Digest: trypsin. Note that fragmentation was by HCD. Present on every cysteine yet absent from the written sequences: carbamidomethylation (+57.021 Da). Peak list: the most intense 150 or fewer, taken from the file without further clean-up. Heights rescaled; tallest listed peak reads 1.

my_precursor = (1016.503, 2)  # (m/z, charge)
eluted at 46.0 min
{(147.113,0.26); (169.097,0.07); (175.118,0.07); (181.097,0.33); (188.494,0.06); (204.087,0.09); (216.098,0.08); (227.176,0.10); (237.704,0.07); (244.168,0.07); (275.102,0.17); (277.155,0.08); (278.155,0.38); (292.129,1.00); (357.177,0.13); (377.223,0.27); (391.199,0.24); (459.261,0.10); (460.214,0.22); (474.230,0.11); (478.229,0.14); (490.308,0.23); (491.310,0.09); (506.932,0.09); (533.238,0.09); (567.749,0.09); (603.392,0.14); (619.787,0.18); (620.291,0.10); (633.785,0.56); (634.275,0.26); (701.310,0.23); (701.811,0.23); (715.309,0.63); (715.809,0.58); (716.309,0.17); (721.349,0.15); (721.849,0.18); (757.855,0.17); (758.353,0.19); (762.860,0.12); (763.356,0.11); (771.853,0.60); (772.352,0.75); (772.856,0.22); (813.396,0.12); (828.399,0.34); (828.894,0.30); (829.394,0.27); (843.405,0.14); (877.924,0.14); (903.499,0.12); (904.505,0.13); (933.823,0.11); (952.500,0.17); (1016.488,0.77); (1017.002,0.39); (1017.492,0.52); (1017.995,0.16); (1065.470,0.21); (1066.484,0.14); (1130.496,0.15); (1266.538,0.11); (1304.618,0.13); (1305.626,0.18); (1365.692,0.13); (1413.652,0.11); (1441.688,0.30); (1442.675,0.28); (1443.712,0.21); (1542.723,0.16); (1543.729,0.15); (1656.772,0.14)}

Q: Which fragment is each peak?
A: b2 = 292.129; b13^2+i = 772.352; b12^2 = 715.309; b13^2 = 771.853; b12^2+i = 715.809; b11^2 = 633.785; y2 = 278.155; b14^2 = 828.399; y12 = 1441.688; b14^2+i = 828.894; y3 = 377.223; b14^2+2i = 829.394; y1 = 147.113; b3 = 391.199; y4 = 490.308; b4-18 = 460.214; b13^2+2i = 772.856; y11+i = 1305.626; y12^2+i = 721.849; b2-17 = 275.102; b12^2+2i = 716.309; b13 = 1542.723; b13+i = 1543.729; y12^2 = 721.349; y5 = 603.392; b15^2 = 877.924; b4 = 478.229; b7 = 843.405; y11 = 1304.618; y7+i = 904.505; b13-18^2 = 762.860; y7 = 903.499; b11 = 1266.538; b13-18^2+i = 763.356; internal LL = 227.176; y4+i = 491.310; internal YL = 277.155

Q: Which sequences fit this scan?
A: YQVSIHDNGDHYLLVMK
Est. probability: 99%